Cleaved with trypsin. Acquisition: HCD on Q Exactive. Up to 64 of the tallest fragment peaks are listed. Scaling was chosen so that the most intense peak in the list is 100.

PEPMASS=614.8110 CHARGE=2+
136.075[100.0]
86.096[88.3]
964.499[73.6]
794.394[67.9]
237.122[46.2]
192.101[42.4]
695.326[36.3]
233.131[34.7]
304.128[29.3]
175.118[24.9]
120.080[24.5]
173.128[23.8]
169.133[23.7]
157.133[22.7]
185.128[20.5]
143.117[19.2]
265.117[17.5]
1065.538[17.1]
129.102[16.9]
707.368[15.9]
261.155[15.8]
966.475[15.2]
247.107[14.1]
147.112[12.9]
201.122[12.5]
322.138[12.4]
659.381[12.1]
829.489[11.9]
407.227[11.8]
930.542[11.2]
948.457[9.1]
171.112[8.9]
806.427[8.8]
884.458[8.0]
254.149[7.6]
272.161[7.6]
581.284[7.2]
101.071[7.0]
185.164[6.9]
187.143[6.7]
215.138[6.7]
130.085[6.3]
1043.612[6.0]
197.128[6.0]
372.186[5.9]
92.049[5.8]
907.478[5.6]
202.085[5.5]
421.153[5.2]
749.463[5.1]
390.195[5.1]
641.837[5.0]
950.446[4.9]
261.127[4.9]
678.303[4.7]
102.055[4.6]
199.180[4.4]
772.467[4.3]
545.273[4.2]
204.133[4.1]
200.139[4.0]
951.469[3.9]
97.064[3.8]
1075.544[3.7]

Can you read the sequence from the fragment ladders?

Precursor m/z 614.8110, charge 2+, neutral mass 1227.607 Da.

y series, read from the C-terminus, beginning at water plus a proton (19.018):
y1 175.118: +156.100 = R
y? 581.284: +406.166 = unidentified residues
y? 695.326: +114.042 = N
y? 794.394: +99.068 = V
y? 907.478: +113.084 = L/I
y? 964.499: +57.021 = G
y? 1065.538: +101.039 = T
From the last y ion up to MH+: 163.08 = Y

The b-ion series, read from the N-terminus, with a start of 1.007 (one proton):
b2 265.117: +264.110 = a gap (could be T + Y, in either order)
b3 322.138: +57.021 = G

These steps get as far as YTGLVN[406.166]R, leaving the gaps open. L is written for L/I.

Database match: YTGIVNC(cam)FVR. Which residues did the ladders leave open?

The gap of 406.166 is C(cam)FV, calculated 406.167.
Its calculated mass is 1227.607 Da, and the precursor gives 1227.607.

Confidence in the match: 99%
Annotation: y_1 = 175.12 | y_4 = 581.28 | y_5 = 695.33 | y_6 = 794.39 | y_7 = 907.48 | y_8 = 964.50 | y_9 = 1065.54 | b_2 = 265.12 | b_3 = 322.14 | y_5-NH3 = 678.30 | b_2-H2O = 247.11 | b_3-H2O = 304.13 | a_2 = 237.12 | internal GI-CO = 143.12 | internal GI = 171.11 | internal TGI-H2O = 254.15 | internal TGI = 272.16 | Imm-L/I = 86.10 | Imm-F = 120.08 | Imm-Y = 136.08